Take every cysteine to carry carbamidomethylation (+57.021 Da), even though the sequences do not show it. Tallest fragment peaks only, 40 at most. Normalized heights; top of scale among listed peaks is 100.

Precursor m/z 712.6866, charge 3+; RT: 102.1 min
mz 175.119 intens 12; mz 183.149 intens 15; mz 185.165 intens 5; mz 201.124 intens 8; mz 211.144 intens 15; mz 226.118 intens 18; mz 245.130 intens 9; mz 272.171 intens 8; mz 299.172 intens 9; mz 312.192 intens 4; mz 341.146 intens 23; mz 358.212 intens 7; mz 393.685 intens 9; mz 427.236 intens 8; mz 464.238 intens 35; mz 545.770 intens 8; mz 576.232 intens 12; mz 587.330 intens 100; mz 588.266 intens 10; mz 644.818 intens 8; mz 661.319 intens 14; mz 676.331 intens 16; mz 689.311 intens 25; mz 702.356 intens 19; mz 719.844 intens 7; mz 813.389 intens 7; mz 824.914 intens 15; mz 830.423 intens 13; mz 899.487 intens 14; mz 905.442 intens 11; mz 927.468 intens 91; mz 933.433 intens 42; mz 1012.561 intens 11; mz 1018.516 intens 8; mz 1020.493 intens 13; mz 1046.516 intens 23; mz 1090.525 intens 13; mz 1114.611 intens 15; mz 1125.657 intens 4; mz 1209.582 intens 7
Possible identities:
1. LPEGEYPFIYPQDPFAPR 99%
Share of listed intensity explained: 78%
Backbone bonds with an ion: 10 of 17
Annotated peaks: y1 at 175.119; a2 at 183.149; b2 at 211.144; int PQ at 226.118; int PF at 245.130; y2 at 272.171; a3 at 312.192; int PQD at 341.146; int PFI at 358.212; y8^2+ at 464.238; y9^2+ at 545.770; int PEGEY at 576.232; y5 at 587.330; a6 at 661.319; b6 at 689.311; y6 at 702.356; y7-17 at 813.389; y7 at 830.423; a8 at 905.442; y8 at 927.468; b8 at 933.433; a9 at 1018.516; b9 at 1046.516; y9 at 1090.525; b10 at 1209.582

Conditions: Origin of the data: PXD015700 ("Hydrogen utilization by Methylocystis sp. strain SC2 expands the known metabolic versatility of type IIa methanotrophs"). organism=Methylocystis hydrogenophila. Sample details: strain: SC2; material: cells. Enzyme: trypsin. Instrument of acquisition: Q Exactive.